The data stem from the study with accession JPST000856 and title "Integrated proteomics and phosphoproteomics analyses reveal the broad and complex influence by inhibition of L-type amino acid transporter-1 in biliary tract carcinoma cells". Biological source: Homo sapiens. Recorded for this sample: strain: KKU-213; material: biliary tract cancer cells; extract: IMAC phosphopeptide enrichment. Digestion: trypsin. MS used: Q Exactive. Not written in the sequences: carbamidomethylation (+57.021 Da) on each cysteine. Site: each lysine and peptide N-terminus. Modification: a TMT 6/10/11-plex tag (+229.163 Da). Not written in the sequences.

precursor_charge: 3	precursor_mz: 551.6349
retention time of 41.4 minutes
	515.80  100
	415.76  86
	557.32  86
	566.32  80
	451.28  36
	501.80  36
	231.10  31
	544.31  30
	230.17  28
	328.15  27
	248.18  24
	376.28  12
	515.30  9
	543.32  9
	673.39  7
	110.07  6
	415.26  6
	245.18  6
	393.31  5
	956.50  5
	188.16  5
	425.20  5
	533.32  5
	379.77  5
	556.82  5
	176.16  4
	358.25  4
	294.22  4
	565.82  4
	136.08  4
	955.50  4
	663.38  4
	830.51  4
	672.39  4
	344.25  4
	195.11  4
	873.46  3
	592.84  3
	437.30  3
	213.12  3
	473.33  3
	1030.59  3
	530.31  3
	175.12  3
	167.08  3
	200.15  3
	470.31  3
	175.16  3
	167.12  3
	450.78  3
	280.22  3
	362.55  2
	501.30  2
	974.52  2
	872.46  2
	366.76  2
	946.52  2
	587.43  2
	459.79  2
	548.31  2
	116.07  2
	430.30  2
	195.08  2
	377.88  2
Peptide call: KQDAETPPPPD
Assignment confidence: 99%
Molecular formula: C67[13C]8H119N15[15N]2O24; Precursor mass error: +0.3 ppm; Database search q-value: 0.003; Precursor neutral mass: 1651.883 Da; Stretches of unproven order: P10-D11
Assigned peaks: b5++ 515.80, b3++ 415.76, b6-H2O++ 557.32, b6++ 566.32, b4++ 451.28, y2 231.10, cleaved tag 230.17, y3 328.15, y4 425.20, b2++ 358.25, b1++ 294.22, b3 830.51, internal PP 195.11, b5 1030.59, internal PP-CO 167.12, b1 587.43